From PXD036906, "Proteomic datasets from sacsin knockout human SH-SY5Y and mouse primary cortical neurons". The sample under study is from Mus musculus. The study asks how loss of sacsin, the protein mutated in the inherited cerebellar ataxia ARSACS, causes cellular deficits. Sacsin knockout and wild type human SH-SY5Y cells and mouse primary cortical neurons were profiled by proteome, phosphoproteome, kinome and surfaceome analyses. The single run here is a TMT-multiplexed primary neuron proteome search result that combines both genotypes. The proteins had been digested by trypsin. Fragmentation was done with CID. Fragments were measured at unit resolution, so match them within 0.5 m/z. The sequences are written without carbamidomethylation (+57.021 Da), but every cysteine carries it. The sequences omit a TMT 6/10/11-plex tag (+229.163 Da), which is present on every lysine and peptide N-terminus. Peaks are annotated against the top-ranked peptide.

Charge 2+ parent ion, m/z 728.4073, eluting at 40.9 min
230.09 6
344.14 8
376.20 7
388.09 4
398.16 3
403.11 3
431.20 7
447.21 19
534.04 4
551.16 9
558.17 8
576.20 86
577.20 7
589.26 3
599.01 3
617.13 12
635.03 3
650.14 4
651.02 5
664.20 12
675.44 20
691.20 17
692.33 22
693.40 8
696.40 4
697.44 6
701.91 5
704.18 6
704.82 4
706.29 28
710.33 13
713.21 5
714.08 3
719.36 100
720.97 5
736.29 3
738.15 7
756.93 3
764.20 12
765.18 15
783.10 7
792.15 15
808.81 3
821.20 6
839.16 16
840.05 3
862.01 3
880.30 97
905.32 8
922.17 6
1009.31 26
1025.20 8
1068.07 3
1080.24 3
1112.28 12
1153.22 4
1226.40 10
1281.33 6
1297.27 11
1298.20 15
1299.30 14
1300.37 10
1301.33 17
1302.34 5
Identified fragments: y1 +K 376.20, y2 +A 447.21, y3 +E 576.20, y4 +N[+0.9840] 691.20, y5 +T 792.15, y6 +L 905.32, b2 +GT 388.09, b3 +Y 551.16, b4 +L 664.20, b5 +T 765.18, b6 +N[+0.9840] 880.30, b7 +E 1009.31, b8 +A 1080.24, y3-H2O 558.17, precursor-H2O^2 719.36, y3 iso1 577.20
Putative peptide: GTYLTN[+0.9840]EAK, secure
Chemical formula: C59[13C]8H108N12[15N]2O21; Theoretical neutral mass: 1454.8023 Da; Precursor mass error: -1.5 ppm; Intensity explained: 54%; Cleavages seen: 7 of 8; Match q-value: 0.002; Protein: Cell adhesion molecule 2 (Cadm2, Q8BLQ9); Residues the ladder does not order: G1-T2